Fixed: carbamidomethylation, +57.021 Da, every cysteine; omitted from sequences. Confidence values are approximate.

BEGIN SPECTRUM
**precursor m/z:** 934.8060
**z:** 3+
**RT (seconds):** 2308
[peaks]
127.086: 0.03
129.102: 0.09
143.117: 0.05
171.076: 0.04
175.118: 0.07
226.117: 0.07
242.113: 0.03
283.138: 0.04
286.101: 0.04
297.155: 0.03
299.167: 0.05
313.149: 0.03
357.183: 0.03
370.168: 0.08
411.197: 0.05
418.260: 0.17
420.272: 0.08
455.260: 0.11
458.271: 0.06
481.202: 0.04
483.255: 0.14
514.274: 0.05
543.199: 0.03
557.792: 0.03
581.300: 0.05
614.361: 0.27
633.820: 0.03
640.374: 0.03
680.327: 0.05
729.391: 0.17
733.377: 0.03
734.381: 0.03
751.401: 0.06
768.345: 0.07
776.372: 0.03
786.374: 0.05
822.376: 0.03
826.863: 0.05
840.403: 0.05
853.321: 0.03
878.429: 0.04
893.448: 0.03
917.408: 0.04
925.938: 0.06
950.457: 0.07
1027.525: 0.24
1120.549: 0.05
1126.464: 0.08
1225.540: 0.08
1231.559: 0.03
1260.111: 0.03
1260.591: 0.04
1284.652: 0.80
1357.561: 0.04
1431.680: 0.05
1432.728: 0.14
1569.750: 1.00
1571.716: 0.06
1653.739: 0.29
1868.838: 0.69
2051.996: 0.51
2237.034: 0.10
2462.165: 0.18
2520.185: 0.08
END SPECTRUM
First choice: none found
Observed mass: 2801.396 Da

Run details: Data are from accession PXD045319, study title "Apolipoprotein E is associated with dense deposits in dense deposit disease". Species: Homo sapiens. The digesting enzyme was trypsin.